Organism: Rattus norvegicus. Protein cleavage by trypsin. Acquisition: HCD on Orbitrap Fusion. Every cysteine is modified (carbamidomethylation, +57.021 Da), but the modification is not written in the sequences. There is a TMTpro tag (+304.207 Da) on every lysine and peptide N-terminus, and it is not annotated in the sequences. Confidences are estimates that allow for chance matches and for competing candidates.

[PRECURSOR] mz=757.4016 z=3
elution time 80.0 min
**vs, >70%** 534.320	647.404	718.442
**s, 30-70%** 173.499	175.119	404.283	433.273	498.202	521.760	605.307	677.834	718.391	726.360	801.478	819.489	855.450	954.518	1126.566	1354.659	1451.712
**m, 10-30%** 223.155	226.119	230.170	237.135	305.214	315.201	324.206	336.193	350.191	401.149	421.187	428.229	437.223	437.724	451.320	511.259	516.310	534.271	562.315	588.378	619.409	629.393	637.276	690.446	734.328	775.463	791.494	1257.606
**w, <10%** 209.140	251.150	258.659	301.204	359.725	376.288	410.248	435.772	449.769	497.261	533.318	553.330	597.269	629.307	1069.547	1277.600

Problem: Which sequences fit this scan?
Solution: {"QTLATPPMGDVHIAIMDR": 0.99}

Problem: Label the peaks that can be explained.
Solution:
| m/z | ion |
|---|---|
| 534.320 | b2 |
| 718.442 | b4 |
| 647.404 | b3 |
| 819.489 | b5 |
| 726.360 | y13^2 |
| 605.307 | y5 |
| 1354.659 | y12 |
| 175.119 | y1 |
| 433.273 | b1 |
| 677.834 | y12^2 |
| 855.450 | y7 |
| 718.391 | y6 |
| 498.202 | internal PPMGD |
| 954.518 | y8 |
| 801.478 | b5-H2O |
| 1126.566 | y10 |
| 1451.712 | y13 |
| 1257.606 | y11 |
| 428.229 | y7^2 |
| 516.310 | b2-H2O |
| 305.214 | tag ion |
| 401.149 | internal PMGD |
| 534.271 | y4 |
| 619.409 | a3 |
| 791.494 | a5 |
| 237.135 | internal VH |
| 637.276 | internal PMGDVH |
| 223.155 | internal HI-CO |
| 421.187 | y3 |
| 690.446 | a4 |
| 629.393 | b3-H2O |
| 597.269 | internal PPMGDV |
| 629.307 | y11^2 |
| 251.150 | internal HI |
| 209.140 | internal VH-CO |
| 1069.547 | y9 |

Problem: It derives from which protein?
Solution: Regulating synaptic membrane exocytosis protein 3 (Rims3, Q9JIR3), residues 149 to 166.

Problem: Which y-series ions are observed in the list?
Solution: y1, y3, y4, y5, y6, y7, y8, y9, y10, y11, y12 and y13.

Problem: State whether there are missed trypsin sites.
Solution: None were missed.